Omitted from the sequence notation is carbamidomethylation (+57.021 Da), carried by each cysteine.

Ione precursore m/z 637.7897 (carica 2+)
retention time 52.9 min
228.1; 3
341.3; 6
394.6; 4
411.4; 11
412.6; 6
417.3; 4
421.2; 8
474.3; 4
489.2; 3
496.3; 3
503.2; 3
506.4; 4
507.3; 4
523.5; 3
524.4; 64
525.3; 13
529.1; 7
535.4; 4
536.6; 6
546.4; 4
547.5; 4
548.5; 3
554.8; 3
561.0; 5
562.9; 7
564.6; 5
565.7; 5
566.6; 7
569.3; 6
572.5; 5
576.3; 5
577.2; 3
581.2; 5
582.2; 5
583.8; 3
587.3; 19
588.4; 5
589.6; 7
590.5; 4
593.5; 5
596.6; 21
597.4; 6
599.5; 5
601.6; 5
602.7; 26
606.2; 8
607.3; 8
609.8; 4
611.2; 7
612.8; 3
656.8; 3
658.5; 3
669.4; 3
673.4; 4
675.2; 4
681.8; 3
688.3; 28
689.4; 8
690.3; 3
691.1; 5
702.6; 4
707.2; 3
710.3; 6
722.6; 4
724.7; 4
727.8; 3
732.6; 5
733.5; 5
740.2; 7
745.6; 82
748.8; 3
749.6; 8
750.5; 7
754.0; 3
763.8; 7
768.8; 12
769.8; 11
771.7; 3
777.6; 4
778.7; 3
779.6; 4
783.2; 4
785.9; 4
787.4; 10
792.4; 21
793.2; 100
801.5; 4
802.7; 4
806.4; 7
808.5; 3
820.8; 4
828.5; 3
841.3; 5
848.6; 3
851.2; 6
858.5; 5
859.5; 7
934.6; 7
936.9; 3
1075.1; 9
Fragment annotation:
ion	m/z
y5	688.3
y10++	602.7
b4	417.3
b5 +G	474.3
b6 +I	587.3
b6-H2O	569.3
b6 isotope	588.4
y5 isotope	689.4
Sequence: AEDTGIYFCAK - 90%
PTMs: only the fixed ones; Chemical formula: C56H83N13O19S; Mass error: -0.0 ppm; Explained intensity: 12%; Bonds covered: 4 of 10; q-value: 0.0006

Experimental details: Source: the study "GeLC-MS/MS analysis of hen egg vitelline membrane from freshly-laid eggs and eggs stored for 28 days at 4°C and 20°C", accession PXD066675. The sample was prepared from Gallus gallus. The study asks how the proteome of the hen egg vitelline membrane changes during 28 days of egg storage at 4 °C and at 20 °C. Membranes from freshly laid eggs and from stored eggs were pooled (six pools of four eggs per condition) and analysed by label-free GeLC-MS/MS in technical triplicate. The sample: strain: Lohmann Tradition laying hens; material: egg vitelline membrane; time: 28 days storage; treatment: storage at 4 °C. Enzyme used for proteolysis: trypsin. The experiment used LTQ Orbitrap Velos as its mass spectrometer. Low-resolution MS/MS; allow 0.5 m/z on fragment masses.